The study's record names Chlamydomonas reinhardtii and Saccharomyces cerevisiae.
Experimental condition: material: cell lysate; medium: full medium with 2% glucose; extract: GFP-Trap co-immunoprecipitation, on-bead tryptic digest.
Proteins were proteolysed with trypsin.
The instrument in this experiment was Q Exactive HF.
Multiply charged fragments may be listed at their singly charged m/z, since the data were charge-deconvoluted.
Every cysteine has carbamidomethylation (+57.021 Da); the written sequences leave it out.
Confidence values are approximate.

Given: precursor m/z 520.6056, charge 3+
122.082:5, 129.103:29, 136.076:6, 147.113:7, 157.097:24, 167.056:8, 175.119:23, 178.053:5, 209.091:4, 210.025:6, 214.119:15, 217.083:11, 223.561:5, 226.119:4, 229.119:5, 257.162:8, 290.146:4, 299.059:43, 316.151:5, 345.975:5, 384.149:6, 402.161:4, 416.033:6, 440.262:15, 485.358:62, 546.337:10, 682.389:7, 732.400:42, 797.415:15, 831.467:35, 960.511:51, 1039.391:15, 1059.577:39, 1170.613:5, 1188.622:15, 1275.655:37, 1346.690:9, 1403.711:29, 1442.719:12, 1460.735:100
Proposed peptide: VGGASEVEVGEKKDR
Confidence: 0.99
Runners-up: none close
Modified residues: none
Chemical formula: C64H110N20O25
Mass error: -0.1 ppm
Explained intensity: 68%
Bond coverage: 12 of 14
From protein: Heat shock protein 60, mitochondrial (HSP60, P19882)
Protein positions: 403-417
Observed mass: 1558.795 Da
Peak annotations: 129.103: a2; 157.097: b2; 175.119: y1; 214.119: b3; 217.083: SE internal; 229.119: EV internal; 290.146: y2; 316.151: SEV internal; 546.337: y4; 732.400: y6; 831.467: y7; 960.511: y8; 1059.577: y9; 1170.613: y10-H2O; 1188.622: y10; 1275.655: y11; 1346.690: y12; 1403.711: y13; 1442.719: y14-H2O; 1460.735: y14